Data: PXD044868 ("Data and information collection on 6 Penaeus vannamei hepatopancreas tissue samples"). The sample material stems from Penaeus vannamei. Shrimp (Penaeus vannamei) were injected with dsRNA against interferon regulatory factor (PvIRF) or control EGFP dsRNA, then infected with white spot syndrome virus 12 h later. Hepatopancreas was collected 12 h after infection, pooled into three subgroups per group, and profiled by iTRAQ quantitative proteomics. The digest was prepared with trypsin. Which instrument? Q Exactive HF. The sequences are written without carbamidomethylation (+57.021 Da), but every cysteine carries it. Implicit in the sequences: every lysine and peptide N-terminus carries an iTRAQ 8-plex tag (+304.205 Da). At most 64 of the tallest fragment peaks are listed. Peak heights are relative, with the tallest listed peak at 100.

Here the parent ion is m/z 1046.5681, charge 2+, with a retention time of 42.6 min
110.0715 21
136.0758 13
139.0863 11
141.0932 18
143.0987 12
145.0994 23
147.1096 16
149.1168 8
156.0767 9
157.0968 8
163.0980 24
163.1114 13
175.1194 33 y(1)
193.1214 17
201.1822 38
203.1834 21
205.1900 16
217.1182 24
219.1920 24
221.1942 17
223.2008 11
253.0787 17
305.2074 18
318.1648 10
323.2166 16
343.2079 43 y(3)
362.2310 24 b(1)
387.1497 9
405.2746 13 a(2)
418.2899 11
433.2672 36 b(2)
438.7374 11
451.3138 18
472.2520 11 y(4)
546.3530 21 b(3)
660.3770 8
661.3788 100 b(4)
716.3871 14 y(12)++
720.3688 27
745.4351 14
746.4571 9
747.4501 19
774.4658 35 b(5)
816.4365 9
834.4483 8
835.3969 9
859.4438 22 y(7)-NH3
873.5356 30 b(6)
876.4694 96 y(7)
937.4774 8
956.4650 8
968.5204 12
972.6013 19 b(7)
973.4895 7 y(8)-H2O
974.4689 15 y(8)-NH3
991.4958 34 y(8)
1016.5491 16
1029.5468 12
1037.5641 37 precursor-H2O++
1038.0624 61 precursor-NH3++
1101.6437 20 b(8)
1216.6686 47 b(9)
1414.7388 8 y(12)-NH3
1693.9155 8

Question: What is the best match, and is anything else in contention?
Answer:
#1 GALDIVVEN(deam)TFREPAR, probability 99%